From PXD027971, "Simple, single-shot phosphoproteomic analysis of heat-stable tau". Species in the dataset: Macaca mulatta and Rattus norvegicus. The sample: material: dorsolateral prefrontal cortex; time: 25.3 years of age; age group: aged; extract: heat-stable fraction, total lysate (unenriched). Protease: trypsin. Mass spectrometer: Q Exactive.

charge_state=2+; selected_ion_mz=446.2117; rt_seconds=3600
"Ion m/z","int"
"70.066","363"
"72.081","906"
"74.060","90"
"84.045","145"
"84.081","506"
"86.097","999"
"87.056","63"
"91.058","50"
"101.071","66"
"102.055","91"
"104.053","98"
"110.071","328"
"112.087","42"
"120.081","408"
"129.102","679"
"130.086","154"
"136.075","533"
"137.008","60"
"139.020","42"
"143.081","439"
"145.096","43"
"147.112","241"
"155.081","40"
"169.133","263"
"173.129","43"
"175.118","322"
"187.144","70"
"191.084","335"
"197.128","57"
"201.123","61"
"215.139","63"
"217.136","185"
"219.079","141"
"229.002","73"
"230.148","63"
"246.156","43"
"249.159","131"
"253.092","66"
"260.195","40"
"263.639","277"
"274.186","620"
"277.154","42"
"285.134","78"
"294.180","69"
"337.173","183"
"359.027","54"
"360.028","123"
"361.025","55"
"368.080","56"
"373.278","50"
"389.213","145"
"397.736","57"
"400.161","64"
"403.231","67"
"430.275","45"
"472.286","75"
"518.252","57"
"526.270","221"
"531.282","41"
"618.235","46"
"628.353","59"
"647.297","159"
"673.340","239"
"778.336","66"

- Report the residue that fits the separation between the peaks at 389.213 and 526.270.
  The interval measures 137.057 and matches histidine (H), residue mass 137.059.

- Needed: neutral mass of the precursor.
  890.409 Da, which is the difference m/z − 1.00728 multiplied by 2.

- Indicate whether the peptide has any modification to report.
  No, there is none to report.

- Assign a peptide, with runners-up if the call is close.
  SMFHDVR
Match confidence: 98%

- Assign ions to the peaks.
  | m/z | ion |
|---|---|
| 72.081 | immonium V |
| 274.186 | y2 |
| 120.081 | immonium F |
| 191.084 | a2 |
| 110.071 | immonium H |
| 175.118 | y1 |
| 263.639 | y4^2 |
| 673.340 | y5 |
| 526.270 | y4 |
| 337.173 | y5^2 |
| 389.213 | y3 |
| 219.079 | b2 |
| 104.053 | immonium M |
| 400.161 | internal FHD |
| 618.235 | b5 |
| 112.087 | immonium R-17 |

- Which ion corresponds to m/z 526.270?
  m/z 526.270 represents y4, namely the last 4 residues (HDVR), charge 1+.

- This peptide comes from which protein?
  BTB/POZ domain-containing protein 8 (C1H1orf146, A0A5F8A6B3, Macaca mulatta), residues 1139 to 1145 (not unique: other genes encoding it, 2).